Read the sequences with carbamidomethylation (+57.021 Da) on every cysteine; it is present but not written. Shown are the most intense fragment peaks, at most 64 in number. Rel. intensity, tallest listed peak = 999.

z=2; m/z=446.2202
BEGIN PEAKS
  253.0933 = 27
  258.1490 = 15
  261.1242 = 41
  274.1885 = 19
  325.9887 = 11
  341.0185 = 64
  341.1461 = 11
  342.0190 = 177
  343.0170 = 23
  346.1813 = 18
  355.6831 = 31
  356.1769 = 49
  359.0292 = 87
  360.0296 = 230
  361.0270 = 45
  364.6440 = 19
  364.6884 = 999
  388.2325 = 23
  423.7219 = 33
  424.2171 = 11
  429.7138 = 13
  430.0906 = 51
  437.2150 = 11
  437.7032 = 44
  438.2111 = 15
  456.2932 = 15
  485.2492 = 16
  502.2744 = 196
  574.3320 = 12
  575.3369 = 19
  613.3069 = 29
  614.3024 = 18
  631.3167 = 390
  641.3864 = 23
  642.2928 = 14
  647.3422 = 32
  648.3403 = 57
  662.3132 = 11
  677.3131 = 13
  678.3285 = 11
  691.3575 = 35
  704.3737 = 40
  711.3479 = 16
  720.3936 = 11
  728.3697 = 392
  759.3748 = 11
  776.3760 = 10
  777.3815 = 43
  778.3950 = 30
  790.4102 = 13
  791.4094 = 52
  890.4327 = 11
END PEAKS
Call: YPENNVR
Match confidence: secure
Modifications: none; Chemical formula: C38H58N12O13; Theoretical neutral mass: 890.4246 Da; Error: +1.4 ppm; Matched intensity: 63%; Bonds covered: 5 of 6; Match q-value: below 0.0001; Order not fixed by the main ion series: V6-R7
What each peak is: b2 at 261.1242, y2 at 274.1885, PEN internal at 341.1461, y6-H2O²⁺ at 355.6831, y6-NH3²⁺ at 356.1769, y6²⁺ at 364.6884, y3 at 388.2325, precursor-H2O²⁺ at 437.2150, precursor-NH3²⁺ at 437.7032, y4-NH3 at 485.2492, y4 at 502.2744, y5-H2O at 613.3069, y5 at 631.3167, y6-NH3 at 711.3479, y6 at 728.3697

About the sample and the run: This one is from Myxococcus xanthus. Enzymatic digestion was performed using trypsin. Instrument used: Orbitrap Exploris 480. Fragmentation used: HCD.